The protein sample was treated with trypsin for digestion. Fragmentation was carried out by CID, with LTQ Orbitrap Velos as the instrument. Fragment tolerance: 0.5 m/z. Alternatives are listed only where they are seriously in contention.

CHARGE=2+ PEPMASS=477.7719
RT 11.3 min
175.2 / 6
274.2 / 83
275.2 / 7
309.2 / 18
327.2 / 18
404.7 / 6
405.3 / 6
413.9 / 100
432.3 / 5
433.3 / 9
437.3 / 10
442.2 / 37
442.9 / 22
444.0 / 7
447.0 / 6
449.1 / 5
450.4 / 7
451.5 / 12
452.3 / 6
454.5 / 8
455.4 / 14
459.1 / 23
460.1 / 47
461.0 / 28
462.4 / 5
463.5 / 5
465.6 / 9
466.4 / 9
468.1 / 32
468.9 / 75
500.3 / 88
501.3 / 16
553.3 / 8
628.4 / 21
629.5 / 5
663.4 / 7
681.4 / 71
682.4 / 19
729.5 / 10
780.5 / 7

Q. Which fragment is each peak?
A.
ion	m/z
y1	175.2
y2	274.2
y4	500.3
y5	628.4
y6	729.5
y7^2+	413.9
y8^2+	442.2
b4	327.2
b5	455.4
b7	681.4
b8	780.5
y8-H2O^2+	433.3
b4-H2O	309.2
b5-H2O	437.3
b7-H2O	663.4
parent-H2O^2+	468.9
y4 iso1	501.3
y5 iso1	629.5
b7 iso1	682.4

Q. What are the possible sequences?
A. AGPTKPEVR
Conf.: very high

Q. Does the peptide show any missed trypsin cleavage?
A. None present.

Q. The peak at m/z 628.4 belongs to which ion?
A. At m/z 628.4: y5, corresponding to the last 5 residues (KPEVR), charge 1+.